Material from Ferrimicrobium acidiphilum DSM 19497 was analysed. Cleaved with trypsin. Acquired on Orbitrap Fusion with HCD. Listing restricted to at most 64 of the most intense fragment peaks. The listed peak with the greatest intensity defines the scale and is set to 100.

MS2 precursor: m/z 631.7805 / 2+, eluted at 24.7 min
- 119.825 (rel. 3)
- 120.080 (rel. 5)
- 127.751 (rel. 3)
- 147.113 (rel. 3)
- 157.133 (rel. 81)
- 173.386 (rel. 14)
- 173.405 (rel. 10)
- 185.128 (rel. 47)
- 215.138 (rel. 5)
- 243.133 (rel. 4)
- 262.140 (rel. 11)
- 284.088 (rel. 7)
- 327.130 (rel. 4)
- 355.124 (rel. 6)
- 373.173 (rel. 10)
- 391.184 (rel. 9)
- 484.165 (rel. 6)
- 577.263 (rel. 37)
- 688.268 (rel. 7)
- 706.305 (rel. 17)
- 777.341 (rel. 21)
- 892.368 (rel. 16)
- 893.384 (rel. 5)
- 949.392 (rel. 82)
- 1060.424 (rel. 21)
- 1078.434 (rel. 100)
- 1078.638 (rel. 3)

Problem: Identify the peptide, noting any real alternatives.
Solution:
  ALEGDAEWEN[+0.9840]K (secure, 99%)

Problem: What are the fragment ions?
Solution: 147.113 = y1+, 262.140 = y2+, 391.184 = y3+, 577.263 = y4+, 706.305 = y5+, 777.341 = y6+, 892.368 = y7+, 949.392 = y8+, 1078.434 = y9+, 185.128 = b2+, 373.173 = y3-H2O+, 1060.424 = y9-H2O+, 157.133 = a2+, 215.138 = int. LE-CO, 243.133 = int. LE

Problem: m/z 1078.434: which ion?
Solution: m/z 1078.434 is due to y9+, that is, the last 9 residues (EGDAEWENK), charge 1+.

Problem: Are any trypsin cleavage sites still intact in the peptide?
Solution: Missed cleavages: none.